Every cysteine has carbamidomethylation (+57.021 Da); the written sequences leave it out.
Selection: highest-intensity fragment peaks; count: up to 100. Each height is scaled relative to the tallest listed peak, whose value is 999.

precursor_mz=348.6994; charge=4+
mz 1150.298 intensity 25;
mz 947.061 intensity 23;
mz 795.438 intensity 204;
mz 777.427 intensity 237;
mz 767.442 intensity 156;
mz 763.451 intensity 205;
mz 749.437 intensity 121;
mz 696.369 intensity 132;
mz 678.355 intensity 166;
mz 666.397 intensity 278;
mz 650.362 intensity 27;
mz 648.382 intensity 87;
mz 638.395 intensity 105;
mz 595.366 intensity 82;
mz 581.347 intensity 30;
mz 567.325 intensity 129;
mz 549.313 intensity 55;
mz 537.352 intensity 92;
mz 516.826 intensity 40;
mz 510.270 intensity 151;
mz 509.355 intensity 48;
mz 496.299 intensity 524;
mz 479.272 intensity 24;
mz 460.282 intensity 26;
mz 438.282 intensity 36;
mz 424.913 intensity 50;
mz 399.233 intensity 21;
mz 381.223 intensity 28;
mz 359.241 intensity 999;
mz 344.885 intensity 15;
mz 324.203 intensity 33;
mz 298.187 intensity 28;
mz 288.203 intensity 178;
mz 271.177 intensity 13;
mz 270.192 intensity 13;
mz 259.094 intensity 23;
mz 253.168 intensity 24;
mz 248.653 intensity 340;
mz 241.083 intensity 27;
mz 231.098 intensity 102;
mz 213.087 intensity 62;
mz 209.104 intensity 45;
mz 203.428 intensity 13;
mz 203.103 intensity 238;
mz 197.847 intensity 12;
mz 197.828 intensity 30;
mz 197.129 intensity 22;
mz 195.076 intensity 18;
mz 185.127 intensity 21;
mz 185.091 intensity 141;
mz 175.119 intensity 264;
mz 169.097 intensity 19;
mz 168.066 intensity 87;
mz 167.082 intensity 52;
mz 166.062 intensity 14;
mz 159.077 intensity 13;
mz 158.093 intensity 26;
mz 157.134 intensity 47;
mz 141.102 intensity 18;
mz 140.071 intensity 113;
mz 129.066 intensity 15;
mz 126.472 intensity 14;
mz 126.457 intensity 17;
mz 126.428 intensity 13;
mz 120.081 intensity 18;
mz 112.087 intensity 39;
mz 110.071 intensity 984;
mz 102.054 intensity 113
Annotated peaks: 175.119 y1+ +R, 288.203 y2+ +I, 359.241 y3+ +A, 496.299 y4+ +H, 248.653 y4++, 595.366 y5+ +V, 298.187 y5++, 763.451 y7+ +PA, 460.282 y8++ +R, 516.826 y9++ +I, 344.885 y9+++, 581.347 y10++ +E, 231.098 b2+ +TE, 158.093 y1-NH3+, 270.192 y2-H2O+, 271.177 y2-NH3+, 479.272 y4-NH3+, 213.087 b2-H2O+, 203.103 a2+, 141.102 internal PA-CO, 157.134 internal AI-CO, 169.097 internal PA, 185.127 internal AI, 209.104 internal HA, 241.083 internal EE-H2O, 259.094 internal EE, 381.223 internal EIR-H2O, 399.233 internal EIR, 438.282 internal IRPA, 102.054 E immonium, 110.071 H immonium, 112.087 R-NH3 immonium
Matches:
* TEEIRPAVHAIR [99%]
Modified residues: none
Formula: C60H102N20O18
Calculated mass: 1390.7681 Da
Precursor mass error: +0.3 ppm
Share of listed intensity explained: 63%
Backbone bonds with an ion: 9 of 11
Protein match: Phosphomevalonate kinase (SMACR_03756, A0A8S8ZFP9)
Position in protein: 339-350
Species: Sordaria macrospora

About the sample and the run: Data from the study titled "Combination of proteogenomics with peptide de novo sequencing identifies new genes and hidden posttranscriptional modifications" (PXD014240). Origin (species): Sordaria macrospora. Protease for the digest: trypsin.